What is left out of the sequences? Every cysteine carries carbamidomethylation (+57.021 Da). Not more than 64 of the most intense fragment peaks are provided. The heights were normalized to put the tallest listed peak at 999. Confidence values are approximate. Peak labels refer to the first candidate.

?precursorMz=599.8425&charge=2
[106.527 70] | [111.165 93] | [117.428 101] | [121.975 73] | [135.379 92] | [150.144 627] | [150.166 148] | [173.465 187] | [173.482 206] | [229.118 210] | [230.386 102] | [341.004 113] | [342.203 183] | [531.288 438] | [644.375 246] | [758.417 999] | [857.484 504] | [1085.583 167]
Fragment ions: b2 229.12, b3 342.20, y4 531.29, y5 644.38, y6 758.42, y7 857.48, y9 1085.58
Call: LDLVNILENR
ID confidence: confident, 99%
Chemical formula: C52H91N15O17
Calculated monoisotopic mass: 1197.6717 Da
Precursor mass error: -1.1 ppm
Matched intensity: 60%
Bond coverage: 6 of 9
Taxon: Schizosaccharomyces japonicus
Neutral mass: 1197.670 Da

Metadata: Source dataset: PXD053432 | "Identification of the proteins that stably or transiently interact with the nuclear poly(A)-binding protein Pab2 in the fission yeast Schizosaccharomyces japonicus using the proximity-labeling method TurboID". Biological source: Schizosaccharomyces japonicus. Conditions of this sample: material: vegetative cells; genotype: parental strain (untagged); treatment: no bait (parental control); extract: streptavidin enrichment of biotinylated proteins. Enzymatic digestion was performed using trypsin. These are HCD spectra acquired on Orbitrap Fusion.